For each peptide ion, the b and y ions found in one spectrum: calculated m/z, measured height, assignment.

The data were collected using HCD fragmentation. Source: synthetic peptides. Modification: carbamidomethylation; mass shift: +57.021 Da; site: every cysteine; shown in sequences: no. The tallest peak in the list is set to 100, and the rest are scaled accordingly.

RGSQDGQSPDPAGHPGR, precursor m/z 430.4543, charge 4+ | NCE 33
165.100 4 y3++
175.119 7 y1
214.130 10 b2
215.114 3 b4++
231.126 1 y7+++
232.140 4 y2
233.630 3 y4++
262.140 5 y5++
272.627 9 b5++
297.659 10 y6++
301.162 10 b3
301.819 7 y9+++
329.193 55 y3
330.830 1 y10+++
346.185 100 y7++
403.699 13 y8++
408.683 4 b8++
429.220 32 b4
452.225 12 y9++
466.252 9 y4
495.741 7 y10++
523.274 33 y5
544.247 32 b5
594.311 24 y6
601.269 27 b6
691.363 66 y7
729.327 17 b7
753.340 1 y15++
806.390 9 y8
816.359 4 b8
903.443 2 y9

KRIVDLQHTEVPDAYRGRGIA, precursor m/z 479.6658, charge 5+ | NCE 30
249.182 2 b4++
285.203 1 b2
306.695 3 b5++
330.866 2 b8+++
359.193 25 y10+++
363.237 2 b6++
364.549 3 b9+++
392.216 1 y11+++
396.727 2 y7++
407.563 6 b10+++
427.266 2 b7++
432.246 44 y8++
440.586 2 b11+++
468.913 3 y13+++
489.759 16 y9++
495.796 9 b8++
497.356 1 b4
511.279 1 b13+++
514.599 6 y14+++
538.286 100 y10++
546.320 2 b9++
557.285 2 y15+++
587.820 20 y11++
589.313 5 b15+++
594.980 6 y16+++
610.841 13 b10++
612.383 2 b5
633.322 16 y17+++
652.341 25 y12++
660.375 6 b11++
666.345 2 y18+++
702.865 17 y13++
771.395 4 y14++
853.525 2 b7

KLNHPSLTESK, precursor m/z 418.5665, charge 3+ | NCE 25
147.113 6 y1
232.621 1 y4++
234.145 37 y2
242.186 1 b2
247.148 4 b4++
289.163 1 y5++
295.674 1 b5++
339.190 3 b6++
356.229 1 b3
363.187 2 y3
381.206 100 y7++
395.732 2 b7++
446.256 4 b8++
449.735 7 y8++
464.235 8 y4
493.288 34 b4
506.757 10 y9++
510.777 11 b9++
554.293 5 b10++
563.299 26 y10++
577.319 11 y5
590.341 1 b5
664.351 16 y6
677.373 1 b6
761.404 14 y7
790.457 1 b7
891.505 1 b8
898.463 1 y8
1020.547 1 b9

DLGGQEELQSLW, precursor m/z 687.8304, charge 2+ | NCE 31
205.097 100 y1
229.118 17 b2
286.140 5 b3
318.181 19 y2
343.161 3 b4
405.213 3 y3
471.220 7 b5
533.272 3 y4
600.262 8 b6
729.305 20 b7
842.389 20 b8
970.448 7 b9
1057.480 11 b10
1170.564 2 b11

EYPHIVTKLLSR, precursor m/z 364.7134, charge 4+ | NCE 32
175.119 23 y1
244.663 5 y4++
262.151 33 y2
308.711 6 y5++
356.229 17 y9+++
359.235 10 y6++
375.235 100 y3
388.580 17 y10+++
408.769 9 y7++
465.311 8 y8++
488.319 90 y4
533.840 18 y9++
582.367 1 y10++
616.414 18 y5
717.462 27 y6
816.530 27 y7
929.614 9 y8

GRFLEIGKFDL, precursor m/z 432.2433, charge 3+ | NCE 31
132.102 11 y1
214.130 26 b2
247.129 10 y2
361.198 40 b3
474.282 49 b4
579.314 55 y5
582.314 7 b10++
603.325 100 b5
692.398 13 y6
716.409 9 b6
773.430 10 b7